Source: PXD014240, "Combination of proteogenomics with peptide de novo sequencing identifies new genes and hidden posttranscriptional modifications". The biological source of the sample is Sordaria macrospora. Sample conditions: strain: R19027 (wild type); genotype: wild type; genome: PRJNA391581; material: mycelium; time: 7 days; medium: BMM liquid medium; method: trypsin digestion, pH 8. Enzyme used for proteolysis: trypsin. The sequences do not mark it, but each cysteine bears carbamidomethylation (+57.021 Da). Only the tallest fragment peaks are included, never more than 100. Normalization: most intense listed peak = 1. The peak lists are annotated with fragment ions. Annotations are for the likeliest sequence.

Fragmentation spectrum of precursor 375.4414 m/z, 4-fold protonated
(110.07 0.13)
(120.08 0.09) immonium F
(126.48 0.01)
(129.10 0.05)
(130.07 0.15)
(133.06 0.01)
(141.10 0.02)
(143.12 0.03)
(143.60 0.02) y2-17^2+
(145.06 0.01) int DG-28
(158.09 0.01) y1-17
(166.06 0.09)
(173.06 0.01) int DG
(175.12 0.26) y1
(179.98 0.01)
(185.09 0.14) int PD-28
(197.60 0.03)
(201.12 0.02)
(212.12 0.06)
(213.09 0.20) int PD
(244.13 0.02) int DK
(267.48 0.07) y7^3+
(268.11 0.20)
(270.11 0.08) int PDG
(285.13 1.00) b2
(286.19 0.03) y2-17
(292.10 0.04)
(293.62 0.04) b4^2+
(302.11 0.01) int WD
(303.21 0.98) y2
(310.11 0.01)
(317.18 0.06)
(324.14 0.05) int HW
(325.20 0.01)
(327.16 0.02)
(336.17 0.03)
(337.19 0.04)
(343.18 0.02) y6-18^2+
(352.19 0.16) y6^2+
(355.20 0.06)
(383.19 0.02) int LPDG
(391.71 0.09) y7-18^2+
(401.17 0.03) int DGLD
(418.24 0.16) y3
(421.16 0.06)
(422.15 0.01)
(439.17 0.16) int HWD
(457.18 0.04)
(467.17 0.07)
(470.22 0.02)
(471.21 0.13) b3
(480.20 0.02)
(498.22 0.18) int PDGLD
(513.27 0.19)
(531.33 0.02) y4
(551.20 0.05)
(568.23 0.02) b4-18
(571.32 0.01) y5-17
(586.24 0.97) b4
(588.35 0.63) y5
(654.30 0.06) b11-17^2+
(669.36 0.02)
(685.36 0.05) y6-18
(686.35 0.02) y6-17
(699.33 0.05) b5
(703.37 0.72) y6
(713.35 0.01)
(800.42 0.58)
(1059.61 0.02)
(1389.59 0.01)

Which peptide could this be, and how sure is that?
FHWDLPDGLDKR (prob. 0.99)

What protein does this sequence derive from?
beta-glucosidase (SMACR_02293, A0A8S8ZHS7), residues 119 to 130.

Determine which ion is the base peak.
Identity of m/z 285.13: b2 - the first 2 residues (FH), charge 1+.